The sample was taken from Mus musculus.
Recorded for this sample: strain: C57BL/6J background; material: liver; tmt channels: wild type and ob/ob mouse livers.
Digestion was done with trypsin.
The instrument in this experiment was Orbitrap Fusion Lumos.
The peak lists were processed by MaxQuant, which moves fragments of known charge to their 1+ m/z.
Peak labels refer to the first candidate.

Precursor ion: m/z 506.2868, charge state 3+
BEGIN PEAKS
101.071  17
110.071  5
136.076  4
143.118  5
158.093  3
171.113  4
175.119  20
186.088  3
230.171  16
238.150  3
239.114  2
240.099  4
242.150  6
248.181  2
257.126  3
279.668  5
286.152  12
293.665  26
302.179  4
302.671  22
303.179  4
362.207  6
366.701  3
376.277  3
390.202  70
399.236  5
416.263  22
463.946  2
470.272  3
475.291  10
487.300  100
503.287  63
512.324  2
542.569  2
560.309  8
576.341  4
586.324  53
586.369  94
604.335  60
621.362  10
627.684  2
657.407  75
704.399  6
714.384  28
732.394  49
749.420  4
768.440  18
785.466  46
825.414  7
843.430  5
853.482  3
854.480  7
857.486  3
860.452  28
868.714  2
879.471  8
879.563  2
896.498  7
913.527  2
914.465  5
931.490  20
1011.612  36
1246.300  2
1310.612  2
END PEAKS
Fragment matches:
y1	175.12
y2	303.18
y3	416.26
y4	487.30
y5	586.37
y6	657.41
y7	785.47
y8	913.53
b1	390.20
b2	503.29
b3	604.34
b4	732.39
b5	860.45
b6	931.49
y1-NH3	158.09
y2-NH3	286.15
y3-NH3	399.24
y4-NH3	470.27
y7-NH3	768.44
y8-NH3	896.50
b3-H2O	586.32
b4-H2O	714.38
b5-NH3	843.43
b6-NH3	914.47
a1	362.21
a2	475.29
a3	576.34
a4	704.40
int. AV-CO	143.12
int. AV	171.11
int. LQ	242.15
int. QQ	257.13
imm(Q)	101.07
whole tag	230.17
Interpretation: [TMT6plex]-C[Carbamidomethyl]LTQQAVALQR
Probability: 0.99
Modified residues: a TMT 6/10/11-plex tag on the N-terminus and carbamidomethylation on C1 | Chemical formula: C61[13C]4H114N19[15N]O19S | Calculated mass: 1515.8394 Da | Cleavages seen: 10 of 10 | Species: Mus musculus | Measured neutral mass: 1515.839 Da